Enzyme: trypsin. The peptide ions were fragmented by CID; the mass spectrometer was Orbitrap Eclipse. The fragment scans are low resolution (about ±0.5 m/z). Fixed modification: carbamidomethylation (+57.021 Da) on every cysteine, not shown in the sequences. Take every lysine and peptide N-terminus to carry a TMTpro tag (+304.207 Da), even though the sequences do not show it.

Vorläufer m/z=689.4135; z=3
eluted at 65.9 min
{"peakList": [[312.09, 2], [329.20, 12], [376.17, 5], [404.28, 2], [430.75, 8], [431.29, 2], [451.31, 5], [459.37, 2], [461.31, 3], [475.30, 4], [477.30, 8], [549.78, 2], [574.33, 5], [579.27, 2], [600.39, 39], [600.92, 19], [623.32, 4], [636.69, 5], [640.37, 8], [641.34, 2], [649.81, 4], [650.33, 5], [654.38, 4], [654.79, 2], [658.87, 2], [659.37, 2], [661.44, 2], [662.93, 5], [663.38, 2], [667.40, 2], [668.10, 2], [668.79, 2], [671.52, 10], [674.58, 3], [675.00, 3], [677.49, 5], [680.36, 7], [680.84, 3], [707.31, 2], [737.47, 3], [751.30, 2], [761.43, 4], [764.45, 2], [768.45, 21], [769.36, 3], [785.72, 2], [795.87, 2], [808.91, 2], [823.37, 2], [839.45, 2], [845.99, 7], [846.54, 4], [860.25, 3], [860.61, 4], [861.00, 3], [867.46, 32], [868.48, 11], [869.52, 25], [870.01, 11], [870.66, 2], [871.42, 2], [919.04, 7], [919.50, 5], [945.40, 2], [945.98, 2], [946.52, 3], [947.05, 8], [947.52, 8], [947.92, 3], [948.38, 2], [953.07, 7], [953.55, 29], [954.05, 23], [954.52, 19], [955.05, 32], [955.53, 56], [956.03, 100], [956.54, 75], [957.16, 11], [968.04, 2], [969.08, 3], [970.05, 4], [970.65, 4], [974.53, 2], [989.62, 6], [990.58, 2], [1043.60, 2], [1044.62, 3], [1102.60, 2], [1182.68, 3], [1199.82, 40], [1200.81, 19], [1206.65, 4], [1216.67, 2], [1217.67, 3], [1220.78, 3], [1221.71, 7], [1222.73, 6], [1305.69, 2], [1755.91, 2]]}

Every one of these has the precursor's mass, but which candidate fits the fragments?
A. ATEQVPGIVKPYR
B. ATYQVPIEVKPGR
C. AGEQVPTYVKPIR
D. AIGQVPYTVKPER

Select B (ATYQVPIEVKPGR). b and y ions that find a matching peak: 8 for A, 20 for B, 3 for C and 6 for D.

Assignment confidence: near certain
Fragment ions: 329.20 [y3], 761.43 [y4], 860.61 [y5], 430.75 [y5++], 989.62 [y6], 1102.60 [y7], 1199.82 [y8], 600.39 [y8++], 845.99 [y12++], 376.17 [b1], 477.30 [b2], 640.37 [b3], 768.45 [b4], 867.46 [b5], 1206.65 [b8], 1305.69 [b9], 869.52 [b10++], 1182.68 [y8-NH3], 459.37 [b2-H2O], 947.52 [b6-NH3], 839.45 [a5], 641.34 [b3 13C], 769.36 [b4 13C], 868.48 [b5 13C], 990.58 [y6 13C], 1200.81 [y8 13C]